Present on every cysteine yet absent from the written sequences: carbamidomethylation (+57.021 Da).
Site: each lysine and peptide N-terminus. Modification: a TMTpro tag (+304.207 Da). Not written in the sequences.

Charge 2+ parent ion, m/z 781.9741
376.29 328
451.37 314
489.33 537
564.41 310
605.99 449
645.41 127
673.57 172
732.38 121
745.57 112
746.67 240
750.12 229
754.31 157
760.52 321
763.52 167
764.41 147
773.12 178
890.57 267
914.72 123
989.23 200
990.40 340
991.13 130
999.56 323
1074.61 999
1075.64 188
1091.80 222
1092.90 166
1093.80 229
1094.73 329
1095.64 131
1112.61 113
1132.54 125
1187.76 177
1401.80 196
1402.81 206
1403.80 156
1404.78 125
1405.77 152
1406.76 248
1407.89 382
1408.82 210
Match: ALPSPNDLK 99%
Monoisotopic mass: 1561.9325 Da
Explained intensity: 44%
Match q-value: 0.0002
Protein match: 1-phosphatidylinositol 4,5-bisphosphate phosphodiesterase beta-4 (PLCB4, Q15147)
Residues: 447-455
Organism: Homo sapiens
Observed mass: 1561.934 Da
Matched peaks: 451.37 [y1], 564.41 [y2], 890.57 [y5], 1074.61 [y7], 1187.76 [y8], 376.29 [b1], 489.33 [b2], 673.57 [b4], 999.56 [b7], 1112.61 [b8], 1094.73 [b8-H2O], 773.12 [prec-H2O++], 1075.64 [y7 isotope]

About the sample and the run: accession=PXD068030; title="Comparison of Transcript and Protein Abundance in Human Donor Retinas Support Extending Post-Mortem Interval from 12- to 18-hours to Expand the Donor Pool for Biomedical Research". The material is from Homo sapiens. Conditions of this sample: material: retina (macular punch inferior to fovea); mixed in multiplex: post-mortem interval 12 h and 18 h, 7 donors; fraction: high pH fraction 29% acetonitrile. The proteins were cleaved with trypsin. Spectra were acquired by CID fragmentation; the instrument was Orbitrap Eclipse. Expect fragment mass errors of up to 0.5 m/z.